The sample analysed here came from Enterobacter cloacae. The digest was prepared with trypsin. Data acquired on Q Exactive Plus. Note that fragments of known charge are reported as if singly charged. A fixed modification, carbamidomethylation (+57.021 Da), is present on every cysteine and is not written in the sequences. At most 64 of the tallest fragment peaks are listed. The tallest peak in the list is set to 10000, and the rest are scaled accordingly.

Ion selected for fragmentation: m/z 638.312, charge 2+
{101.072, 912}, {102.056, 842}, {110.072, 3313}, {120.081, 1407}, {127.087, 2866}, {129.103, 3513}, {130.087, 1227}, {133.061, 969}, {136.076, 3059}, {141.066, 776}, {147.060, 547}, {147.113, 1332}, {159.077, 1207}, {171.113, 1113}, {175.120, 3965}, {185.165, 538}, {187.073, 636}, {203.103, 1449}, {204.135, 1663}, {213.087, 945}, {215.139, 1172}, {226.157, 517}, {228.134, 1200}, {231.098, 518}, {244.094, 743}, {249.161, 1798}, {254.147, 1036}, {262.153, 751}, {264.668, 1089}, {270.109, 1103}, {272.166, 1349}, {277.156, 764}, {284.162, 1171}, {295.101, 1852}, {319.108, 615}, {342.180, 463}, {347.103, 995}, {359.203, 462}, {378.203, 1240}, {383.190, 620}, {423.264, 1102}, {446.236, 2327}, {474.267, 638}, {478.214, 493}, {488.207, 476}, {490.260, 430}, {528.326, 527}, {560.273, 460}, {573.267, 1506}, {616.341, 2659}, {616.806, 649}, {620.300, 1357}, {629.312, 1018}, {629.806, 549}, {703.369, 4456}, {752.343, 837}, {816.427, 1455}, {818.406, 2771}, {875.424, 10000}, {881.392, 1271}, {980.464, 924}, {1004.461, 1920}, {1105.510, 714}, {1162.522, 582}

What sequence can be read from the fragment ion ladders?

Precursor m/z 638.312 at 2+ works out to 1274.609 Da neutral mass.

y series (read from the C-terminus; start 19.018, water plus a proton):
y1 175.120: +156.102 = R
y3 359.203: +184.083 = a gap that may be P + S (this step gives no order)
y4 446.236: +87.033 = S
y6 616.341: +170.105 = a gap that may be A + V, or G + L/I (this step gives no order)
y7 703.369: +87.028 = S
y8 818.406: +115.037 = a mass that would fit D
y9 875.424: +57.018 = G
y11 1105.510: +230.086 = a gap that may be E + T (this step gives no order)
y12 1162.522: +57.012 = G
MH+ exceeds the last y ion by 113.09, corresponding to L/I

The b series goes from the N-terminus, and its starting value is a proton (1.007):
b2 171.113: +170.106 = a gap that may be A + V, or G + L/I (this step gives no order)
b? 1004.461: +833.348 = residues left unassigned
Last b -> MH+ - H2O (whole peptide): 253.15 = a gap that may be P + R (this step gives no order)

Across the two ladders, b 1004.461 to the complement of y 359.203: 87.04 = S
Across the two ladders, b 1004.461 to the complement of y 175.120: 97.04 = P

Result: LG(230.086 Da)G(115.037 Da)S(170.105 Da)SSPR, incomplete where a mass is shown. Read L as L or I.

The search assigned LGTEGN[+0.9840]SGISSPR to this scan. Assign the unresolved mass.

The gap of 230.086 is TE, calculated 230.090.
The gap of 115.037 is N[+0.9840], calculated 115.027.
The gap of 170.105 is GI, calculated 170.106.
Total: 1274.610 Da calculated, 1274.609 Da from the precursor.

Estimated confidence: almost certain
Explained peaks: y1 = 175.120, y3 = 359.203, y4 = 446.236, y6 = 616.341, y7 = 703.369, y8 = 818.406, y9 = 875.424, y11 = 1105.510, y12 = 1162.522, b2 = 171.113, b11 = 1004.461, y3-NH3 = 342.180, b3-H2O = 254.147, b4-H2O = 383.190, parent-H2O^2 = 629.312, parent-NH3^2 = 629.806, immonium E = 102.056